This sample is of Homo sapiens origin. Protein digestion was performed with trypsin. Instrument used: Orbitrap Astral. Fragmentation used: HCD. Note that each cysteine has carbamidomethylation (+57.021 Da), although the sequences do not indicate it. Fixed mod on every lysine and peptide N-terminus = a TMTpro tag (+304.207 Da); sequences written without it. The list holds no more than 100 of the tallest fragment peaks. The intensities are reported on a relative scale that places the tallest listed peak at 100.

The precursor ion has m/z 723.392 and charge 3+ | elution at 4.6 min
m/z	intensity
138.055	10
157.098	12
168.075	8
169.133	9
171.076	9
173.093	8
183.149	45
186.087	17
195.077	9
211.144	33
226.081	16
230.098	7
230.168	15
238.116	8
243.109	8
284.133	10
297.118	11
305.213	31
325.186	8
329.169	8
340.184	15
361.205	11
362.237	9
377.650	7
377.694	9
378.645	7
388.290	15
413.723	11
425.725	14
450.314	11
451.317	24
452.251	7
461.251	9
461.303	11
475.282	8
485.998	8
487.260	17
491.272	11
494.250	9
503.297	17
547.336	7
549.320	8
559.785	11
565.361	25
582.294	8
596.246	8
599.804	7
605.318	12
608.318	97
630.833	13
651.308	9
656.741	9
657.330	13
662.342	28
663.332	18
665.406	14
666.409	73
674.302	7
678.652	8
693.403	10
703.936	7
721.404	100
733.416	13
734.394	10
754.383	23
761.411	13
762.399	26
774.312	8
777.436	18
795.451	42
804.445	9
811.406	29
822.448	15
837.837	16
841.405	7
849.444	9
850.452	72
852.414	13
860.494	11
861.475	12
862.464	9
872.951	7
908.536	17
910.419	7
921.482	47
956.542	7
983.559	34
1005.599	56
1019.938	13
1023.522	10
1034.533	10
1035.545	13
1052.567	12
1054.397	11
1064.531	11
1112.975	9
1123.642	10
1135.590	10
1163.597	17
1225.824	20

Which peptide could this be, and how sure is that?
TSDIEANQPLETNK, near certain, 99%

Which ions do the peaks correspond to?
451.317 (y1); 565.361 (y2); 666.409 (y3); 795.451 (y4); 908.536 (y5); 1005.599 (y6); 503.297 (y6(2+)); 608.318 (b3); 721.404 (b4); 850.452 (b5); 921.482 (b6); 1163.597 (b8); 777.436 (y4-H2O); 872.951 (y13-H2O(2+)); 475.282 (b2-H2O); 822.448 (a5); 1135.590 (a8); 340.184 (internal-PLE); 305.213 (cleaved tag)

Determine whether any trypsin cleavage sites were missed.
None were missed.

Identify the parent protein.
UBAP1-MVB12-associated (UMA)-domain containing protein 1 (UMAD1, C9J7I0), residues 42 to 55.

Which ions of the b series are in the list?
b3, b4, b5, b6 and b8.

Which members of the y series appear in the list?
y1, y2, y3, y4, y5 and y6.